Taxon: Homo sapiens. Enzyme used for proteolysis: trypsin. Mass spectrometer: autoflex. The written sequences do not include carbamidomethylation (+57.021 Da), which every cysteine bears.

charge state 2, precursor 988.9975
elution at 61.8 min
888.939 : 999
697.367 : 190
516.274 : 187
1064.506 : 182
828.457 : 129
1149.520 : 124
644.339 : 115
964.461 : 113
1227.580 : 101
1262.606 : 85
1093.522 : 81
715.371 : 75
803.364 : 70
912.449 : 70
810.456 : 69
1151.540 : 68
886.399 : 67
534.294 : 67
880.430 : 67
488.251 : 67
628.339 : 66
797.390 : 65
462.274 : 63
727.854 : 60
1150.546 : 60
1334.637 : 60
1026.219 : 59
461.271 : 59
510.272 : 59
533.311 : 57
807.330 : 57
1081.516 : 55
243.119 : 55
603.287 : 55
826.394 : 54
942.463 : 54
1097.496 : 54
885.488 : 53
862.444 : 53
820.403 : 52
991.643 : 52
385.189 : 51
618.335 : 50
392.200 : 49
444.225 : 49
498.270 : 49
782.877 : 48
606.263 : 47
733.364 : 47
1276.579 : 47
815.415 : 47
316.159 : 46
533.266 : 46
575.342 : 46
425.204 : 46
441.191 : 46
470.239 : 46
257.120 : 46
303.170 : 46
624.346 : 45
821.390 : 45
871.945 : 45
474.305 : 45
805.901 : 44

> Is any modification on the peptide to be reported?
No, none to report.

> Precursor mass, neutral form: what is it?
1975.980 Da, found by subtracting 1.00728 from the m/z and multiplying the difference by 2.

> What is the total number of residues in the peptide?
Number of residues: 18.

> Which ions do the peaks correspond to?
474.31 → y4
575.34 → y5
964.46 → y8
1149.52 → y10
1262.61 → y11
888.94 → y16 2+
516.27 → b5
644.34 → b6
715.37 → b7
828.46 → b8
885.49 → b9
880.43 → y16-NH3 2+
498.27 → b5-H2O
697.37 → b7-H2O
810.46 → b8-H2O
444.23 → PAFQ internal
628.34 → PAFQAL internal

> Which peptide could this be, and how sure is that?
SIPAFQALGQDCNTSLVR
Probability: 99%

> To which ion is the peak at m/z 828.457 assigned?
The annotation at m/z 828.457 is b8, which stands for the first 8 residues (SIPAFQAL), charge 1+.